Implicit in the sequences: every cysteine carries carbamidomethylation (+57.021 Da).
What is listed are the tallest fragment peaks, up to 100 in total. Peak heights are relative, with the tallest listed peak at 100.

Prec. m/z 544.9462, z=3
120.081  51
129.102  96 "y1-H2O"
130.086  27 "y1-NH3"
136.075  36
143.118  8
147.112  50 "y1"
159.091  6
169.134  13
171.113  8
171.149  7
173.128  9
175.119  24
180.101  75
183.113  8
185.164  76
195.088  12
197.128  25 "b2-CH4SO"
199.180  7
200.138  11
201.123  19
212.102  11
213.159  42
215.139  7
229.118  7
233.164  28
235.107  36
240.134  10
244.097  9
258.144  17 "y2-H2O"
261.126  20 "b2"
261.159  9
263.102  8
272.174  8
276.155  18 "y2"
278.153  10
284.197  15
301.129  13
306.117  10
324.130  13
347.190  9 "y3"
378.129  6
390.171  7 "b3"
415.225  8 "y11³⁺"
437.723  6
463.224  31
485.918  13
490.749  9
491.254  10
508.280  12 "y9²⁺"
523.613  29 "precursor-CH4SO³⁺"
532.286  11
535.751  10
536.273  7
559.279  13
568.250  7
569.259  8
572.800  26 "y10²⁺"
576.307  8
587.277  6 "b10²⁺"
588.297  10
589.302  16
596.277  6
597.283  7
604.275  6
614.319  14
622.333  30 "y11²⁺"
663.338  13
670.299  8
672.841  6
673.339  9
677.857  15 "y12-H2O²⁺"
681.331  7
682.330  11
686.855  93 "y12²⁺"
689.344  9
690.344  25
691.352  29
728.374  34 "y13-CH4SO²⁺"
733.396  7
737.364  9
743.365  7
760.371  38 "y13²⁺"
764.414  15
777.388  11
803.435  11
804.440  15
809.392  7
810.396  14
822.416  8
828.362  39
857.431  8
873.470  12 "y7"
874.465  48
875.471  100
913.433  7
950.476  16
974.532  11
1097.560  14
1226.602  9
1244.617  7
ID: LM[+15.9949]EVEAARQELAEK (prob. 0.99)
Chemical formula: C68H117N19O25S
Precursor mass error: -1.3 ppm
Intensity explained: 31%
Backbone bonds with an ion: 10 of 13
Another precursor seems to contribute: KLENEFPNSINSSR, 3+, precursor 545.61. Ions: y1 at 175.12; y4 at 463.22; y5 at 576.31; y6 at 663.34; y7 at 777.39

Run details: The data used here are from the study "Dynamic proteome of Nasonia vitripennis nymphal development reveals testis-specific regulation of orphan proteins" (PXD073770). The sample material stems from Nasonia vitripennis. Cleaved with trypsin. The data come from Q Exactive HF.